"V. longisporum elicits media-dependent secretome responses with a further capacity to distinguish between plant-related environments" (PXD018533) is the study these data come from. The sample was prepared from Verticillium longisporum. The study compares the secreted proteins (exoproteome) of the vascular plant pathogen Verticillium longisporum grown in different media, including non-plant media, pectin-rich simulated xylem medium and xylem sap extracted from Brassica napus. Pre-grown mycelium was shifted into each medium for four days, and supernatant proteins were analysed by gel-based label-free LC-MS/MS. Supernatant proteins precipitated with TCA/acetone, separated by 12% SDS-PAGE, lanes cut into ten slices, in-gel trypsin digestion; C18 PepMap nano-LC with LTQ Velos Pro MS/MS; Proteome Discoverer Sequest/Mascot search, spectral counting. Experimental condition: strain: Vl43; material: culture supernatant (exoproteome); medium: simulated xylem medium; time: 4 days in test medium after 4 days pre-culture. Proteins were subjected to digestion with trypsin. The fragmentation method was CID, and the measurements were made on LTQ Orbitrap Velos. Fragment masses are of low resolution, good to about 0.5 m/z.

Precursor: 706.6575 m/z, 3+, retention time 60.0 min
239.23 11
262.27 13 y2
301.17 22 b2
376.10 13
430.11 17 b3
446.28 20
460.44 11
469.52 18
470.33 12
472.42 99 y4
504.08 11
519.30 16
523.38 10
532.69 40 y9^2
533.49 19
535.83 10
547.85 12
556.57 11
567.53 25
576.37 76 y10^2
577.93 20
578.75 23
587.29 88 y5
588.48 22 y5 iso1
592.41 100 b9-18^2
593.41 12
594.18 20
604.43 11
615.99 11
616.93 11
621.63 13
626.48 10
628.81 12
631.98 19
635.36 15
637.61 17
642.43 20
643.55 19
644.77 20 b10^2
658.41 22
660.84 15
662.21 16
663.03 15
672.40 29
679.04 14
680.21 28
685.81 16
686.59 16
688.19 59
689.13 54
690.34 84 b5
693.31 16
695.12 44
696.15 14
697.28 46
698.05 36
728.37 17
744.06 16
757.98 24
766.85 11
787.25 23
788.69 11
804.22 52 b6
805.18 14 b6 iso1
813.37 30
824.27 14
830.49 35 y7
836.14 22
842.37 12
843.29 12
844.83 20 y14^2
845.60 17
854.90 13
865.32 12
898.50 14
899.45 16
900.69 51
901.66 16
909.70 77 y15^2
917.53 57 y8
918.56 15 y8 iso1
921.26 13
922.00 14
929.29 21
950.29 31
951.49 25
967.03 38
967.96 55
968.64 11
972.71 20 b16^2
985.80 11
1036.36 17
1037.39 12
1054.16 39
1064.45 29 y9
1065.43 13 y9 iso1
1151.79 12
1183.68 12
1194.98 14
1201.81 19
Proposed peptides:
- NWEFLNYSFSDQDPISR 0.99
Mods: none | Molecular formula: C96H132N24O31 | Calculated mass: 2116.9490 Da | Precursor mass error: +0.8 ppm | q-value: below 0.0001 | Order not shown by the fragments: N1-W2, F4-L5, D11-Q12, P14-I15